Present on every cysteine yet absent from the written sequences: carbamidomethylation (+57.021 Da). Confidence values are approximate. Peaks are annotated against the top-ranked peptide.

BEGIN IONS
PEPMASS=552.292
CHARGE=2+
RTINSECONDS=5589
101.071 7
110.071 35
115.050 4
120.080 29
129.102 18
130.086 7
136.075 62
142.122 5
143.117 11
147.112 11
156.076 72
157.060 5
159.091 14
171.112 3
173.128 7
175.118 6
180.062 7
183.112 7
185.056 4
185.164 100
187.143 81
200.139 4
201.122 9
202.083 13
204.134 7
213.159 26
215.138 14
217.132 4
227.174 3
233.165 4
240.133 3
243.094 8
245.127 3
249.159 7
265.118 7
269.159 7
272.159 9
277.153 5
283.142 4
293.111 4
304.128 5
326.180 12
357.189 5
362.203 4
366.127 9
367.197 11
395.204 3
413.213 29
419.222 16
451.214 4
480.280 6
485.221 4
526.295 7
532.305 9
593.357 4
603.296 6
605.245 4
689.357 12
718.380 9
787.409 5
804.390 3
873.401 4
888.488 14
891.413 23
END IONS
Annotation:
110.071 imm(H)
136.075 imm(Y)
143.117 internal-GL-CO
156.076 y1+
171.112 internal-GL
173.128 internal-LS-CO
183.112 internal-LS-H2O
185.164 a2+
201.122 internal-LS
213.159 b2+
249.159 internal-YI-CO
269.159 y2+
277.153 internal-YI
326.180 y3+
366.127 internal-SDY
395.204 y4-H2O+
413.213 y4+
526.295 y5+
689.357 y6+
804.390 y7+
873.401 y8-H2O+
891.413 y8+
Sequence: VLSDYISGLH, 99%
PTMs: none; Theoretical neutral mass: 1102.5659 Da; Explained intensity: 54%; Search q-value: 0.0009; Neutral mass: 1102.569 Da; Stretches of unproven order: V1-L2

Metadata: The proteins were cleaved with trypsin. The instrument was Q Exactive, and the fragmentation method was HCD.